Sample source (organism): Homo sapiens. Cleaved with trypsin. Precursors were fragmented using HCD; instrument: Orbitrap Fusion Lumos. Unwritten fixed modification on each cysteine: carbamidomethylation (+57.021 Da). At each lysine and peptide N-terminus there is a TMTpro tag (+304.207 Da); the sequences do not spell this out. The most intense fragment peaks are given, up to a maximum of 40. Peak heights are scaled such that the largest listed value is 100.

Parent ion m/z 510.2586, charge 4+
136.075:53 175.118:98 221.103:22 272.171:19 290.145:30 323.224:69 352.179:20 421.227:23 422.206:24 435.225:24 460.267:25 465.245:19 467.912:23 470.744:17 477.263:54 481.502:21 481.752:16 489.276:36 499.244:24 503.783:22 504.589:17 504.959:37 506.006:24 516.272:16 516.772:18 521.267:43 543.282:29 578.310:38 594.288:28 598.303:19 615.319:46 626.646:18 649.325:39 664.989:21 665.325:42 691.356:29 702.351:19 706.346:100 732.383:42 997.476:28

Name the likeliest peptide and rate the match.
GDTPGHATPGHGGATSSAR
How sure: 90%

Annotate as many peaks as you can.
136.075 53 none
175.118 98 y1
221.103 22 none
272.171 19 none
290.145 30 none
323.224 69 none
352.179 20 none
421.227 23 none
422.206 24 y9^2
435.225 24 b6^2
460.267 25 none
465.245 19 none
467.912 23 none
470.744 17 b7^2
477.263 54 b2
481.502 21 none
481.752 16 none
489.276 36 none
499.244 24 y11^2
503.783 22 none
504.589 17 none
504.959 37 none
506.006 24 none
516.272 16 none
516.772 18 none
521.267 43 y5
543.282 29 none
578.310 38 b3
594.288 28 none
598.303 19 b10^2
615.319 46 none
626.646 18 none
649.325 39 y7
664.989 21 none
665.325 42 none
691.356 29 none
702.351 19 none
706.346 100 y8
732.383 42 b5
997.476 28 y11

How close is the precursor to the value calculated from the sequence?
Compared with the calculated m/z (510.2560), the error amounts to +5.1 ppm.

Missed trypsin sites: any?
None were missed.

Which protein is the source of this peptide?
Splicing factor 3B subunit 1 (SF3B1, O75533), residues 271 to 289.

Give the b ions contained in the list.
b2, b3, b5, b6, b7 and b10.